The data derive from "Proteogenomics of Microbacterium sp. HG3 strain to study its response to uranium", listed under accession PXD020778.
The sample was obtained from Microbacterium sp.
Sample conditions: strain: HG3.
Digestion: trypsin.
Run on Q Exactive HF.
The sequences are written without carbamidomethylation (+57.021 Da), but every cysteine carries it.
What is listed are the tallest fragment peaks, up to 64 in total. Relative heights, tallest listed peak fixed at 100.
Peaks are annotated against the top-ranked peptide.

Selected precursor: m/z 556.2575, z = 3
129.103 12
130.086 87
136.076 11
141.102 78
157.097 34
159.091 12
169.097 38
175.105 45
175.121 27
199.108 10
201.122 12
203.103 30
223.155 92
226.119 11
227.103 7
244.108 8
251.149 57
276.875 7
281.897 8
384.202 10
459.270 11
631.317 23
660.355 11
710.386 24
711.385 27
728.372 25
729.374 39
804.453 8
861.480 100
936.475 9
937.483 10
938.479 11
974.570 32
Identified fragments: a2 = 175.105; b2 = 203.103; y1 = 175.121; imm W = 159.091; y6 = 660.355; y3 = 459.270; imm Y = 136.076
Proposed sequence: TTPAGWYDDGSGRQR
Match probability: 90%
Modified residues: none
Calculated monoisotopic mass: 1665.7495 Da
Intensity explained: 16%
Bonds covered: 4 of 14
Likely interfering peptide: VEDRPLPEPGDGQVR (3+, m/z 555.28): y6 = 631.317; b6 = 710.386; y7 = 728.372; b8 = 936.475